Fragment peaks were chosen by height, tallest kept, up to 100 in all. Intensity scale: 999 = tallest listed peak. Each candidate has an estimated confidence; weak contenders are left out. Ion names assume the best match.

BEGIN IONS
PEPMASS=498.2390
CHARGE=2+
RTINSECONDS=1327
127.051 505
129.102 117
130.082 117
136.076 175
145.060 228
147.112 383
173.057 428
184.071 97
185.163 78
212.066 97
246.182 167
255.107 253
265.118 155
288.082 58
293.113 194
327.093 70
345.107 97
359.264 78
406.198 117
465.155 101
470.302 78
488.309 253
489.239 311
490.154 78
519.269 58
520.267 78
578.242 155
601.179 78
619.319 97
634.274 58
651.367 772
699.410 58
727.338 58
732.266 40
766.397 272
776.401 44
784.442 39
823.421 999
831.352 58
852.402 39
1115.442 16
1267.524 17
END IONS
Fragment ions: 129.102 y1-H2O, 136.076 Imm-Y, 145.060 a2, 147.112 y1, 173.057 b2, 212.066 b3-H2O, 246.182 y2, 265.118 int(YE-CO), 288.082 int(DGD), 293.113 int(YE), 327.093 b4-H2O, 345.107 b4, 359.264 y3, 406.198 int(YEL), 470.302 y4-H2O, 488.309 y4, 489.239 parent-H2O²⁺, 490.154 b5-H2O, 651.367 y5, 766.397 y6, 823.421 y7, 831.352 b8-H2O
Candidate peptides: {"GDGDYELVK": "99%"}
Mods: none
Chemical formula: C43H66N10O17
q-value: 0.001
Source protein: Malate dehydrogenase [NADP], chloroplastic (LOC101499870, A0A1S2XZJ3)
Organism: Cicer arietinum
Stretches of unproven order: G1-D2

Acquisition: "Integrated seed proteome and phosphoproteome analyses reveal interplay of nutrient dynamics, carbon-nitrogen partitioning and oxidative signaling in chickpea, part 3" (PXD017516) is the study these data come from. Taxon: Cicer arietinum. Cleavage enzyme: trypsin. Acquisition was done on TripleTOF 6600.